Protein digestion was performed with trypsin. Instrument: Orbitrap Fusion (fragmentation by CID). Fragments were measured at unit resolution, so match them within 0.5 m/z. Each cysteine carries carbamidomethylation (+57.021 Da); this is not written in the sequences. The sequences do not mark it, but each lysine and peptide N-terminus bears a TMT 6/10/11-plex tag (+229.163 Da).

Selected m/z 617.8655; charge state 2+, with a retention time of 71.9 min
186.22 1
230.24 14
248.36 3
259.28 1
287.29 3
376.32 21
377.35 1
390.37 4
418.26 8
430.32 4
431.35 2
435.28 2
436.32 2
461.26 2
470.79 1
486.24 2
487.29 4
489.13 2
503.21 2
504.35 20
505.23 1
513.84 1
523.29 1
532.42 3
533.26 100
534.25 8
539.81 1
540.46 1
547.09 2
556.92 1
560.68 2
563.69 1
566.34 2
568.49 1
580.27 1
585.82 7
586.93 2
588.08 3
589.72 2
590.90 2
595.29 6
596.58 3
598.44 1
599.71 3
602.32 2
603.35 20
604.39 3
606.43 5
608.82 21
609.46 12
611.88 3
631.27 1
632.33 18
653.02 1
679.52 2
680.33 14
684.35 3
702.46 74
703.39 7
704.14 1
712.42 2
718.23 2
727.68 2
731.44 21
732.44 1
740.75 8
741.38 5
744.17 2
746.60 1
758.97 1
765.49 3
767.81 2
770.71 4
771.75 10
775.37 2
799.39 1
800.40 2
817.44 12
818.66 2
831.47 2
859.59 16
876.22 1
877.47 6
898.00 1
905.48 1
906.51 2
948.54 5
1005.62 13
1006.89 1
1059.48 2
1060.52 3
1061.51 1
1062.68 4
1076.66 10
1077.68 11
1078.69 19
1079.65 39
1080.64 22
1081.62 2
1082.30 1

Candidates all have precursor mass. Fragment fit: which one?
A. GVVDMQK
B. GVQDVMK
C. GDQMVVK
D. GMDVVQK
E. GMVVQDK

Candidate D, GMDVVQK. The b and y ions that match come to 6 for A, 6 for B, 4 for C, 12 for D and 8 for E.

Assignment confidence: very high
Interpreted peaks: 287.29 b1, 376.32 y1, 377.35 y1 iso1, 390.37 a2, 418.26 b2, 487.29 y2-NH3, 504.35 y2, 533.26 b3, 534.25 b3 iso1, 603.35 y3, 608.82 p-H2O 2+, 632.33 b4, 702.46 y4, 731.44 b5, 732.44 b5 iso1, 817.44 y5, 831.47 a6, 859.59 b6, 948.54 y6